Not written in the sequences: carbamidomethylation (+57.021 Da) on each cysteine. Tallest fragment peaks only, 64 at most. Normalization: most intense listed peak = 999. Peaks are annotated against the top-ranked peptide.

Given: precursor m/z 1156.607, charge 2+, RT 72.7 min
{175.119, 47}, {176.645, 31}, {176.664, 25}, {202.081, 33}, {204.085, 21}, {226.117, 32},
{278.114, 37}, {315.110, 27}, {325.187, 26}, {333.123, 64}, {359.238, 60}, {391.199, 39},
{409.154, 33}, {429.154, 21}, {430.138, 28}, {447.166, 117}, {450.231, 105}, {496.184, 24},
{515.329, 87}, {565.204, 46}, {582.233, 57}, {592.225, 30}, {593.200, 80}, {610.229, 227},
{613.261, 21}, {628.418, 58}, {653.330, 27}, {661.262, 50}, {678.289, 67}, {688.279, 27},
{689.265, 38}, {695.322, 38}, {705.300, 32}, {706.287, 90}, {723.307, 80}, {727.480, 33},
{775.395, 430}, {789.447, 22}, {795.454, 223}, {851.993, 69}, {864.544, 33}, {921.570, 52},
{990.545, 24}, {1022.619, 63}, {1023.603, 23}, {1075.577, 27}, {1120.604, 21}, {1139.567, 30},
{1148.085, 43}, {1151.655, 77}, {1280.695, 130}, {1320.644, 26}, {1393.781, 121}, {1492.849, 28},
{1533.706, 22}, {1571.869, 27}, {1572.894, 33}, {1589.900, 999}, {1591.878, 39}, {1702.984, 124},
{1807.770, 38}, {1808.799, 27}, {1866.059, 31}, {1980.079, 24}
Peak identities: 175.119 [y1 +R], 359.238 [y3 +AI], 515.329 [y5 +GV], 628.418 [y6 +I], 727.480 [y7 +V], 864.544 [y8 +H], 921.570 [y9 +G], 1022.619 [y10 +T], 1151.655 [y11 +E], 1280.695 [y12 +E], 1393.781 [y13 +L], 1492.849 [y14 +V], 1589.900 [y15 +P], 795.454 [y15^2], 1702.984 [y16 +L], 851.993 [y16^2], 1866.059 [y17 +Y], 1980.079 [y18 +N], 990.545 [y18^2], 202.081 [b2 +NS], 333.123 [b3 +M], 447.166 [b4 +N], 610.229 [b5 +Y], 723.307 [b6 +L], 1571.869 [y15-H2O], 1572.894 [y15-NH3], 315.110 [b3-H2O], 429.154 [b4-H2O], 430.138 [b4-NH3], 592.225 [b5-H2O], 593.200 [b5-NH3], 705.300 [b6-H2O], 706.287 [b6-NH3], 582.233 [a5], 695.322 [a6], 1148.085 [p-NH3^2], 278.114 [NY internal], 391.199 [NYL internal], 409.154 [MNY internal], 496.184 [SMNY internal]
Peptide: NSMNYLPVLEETGHVIGVAIR
Probability: 99%
Mods: none | Chemical formula: C102H166N28O31S | Calculated mass: 2311.1995 Da | Cleavages seen: 17 of 20 | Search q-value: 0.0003 | Protein's organism: Psylliodes chrysocephalus

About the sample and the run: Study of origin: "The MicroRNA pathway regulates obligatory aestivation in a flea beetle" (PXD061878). Taxon: Psylliodes chrysocephalus. The sample: material: whole body, adult females (pool of 4). The sample was digested using trypsin. How were the spectra acquired? On Q Exactive, using HCD.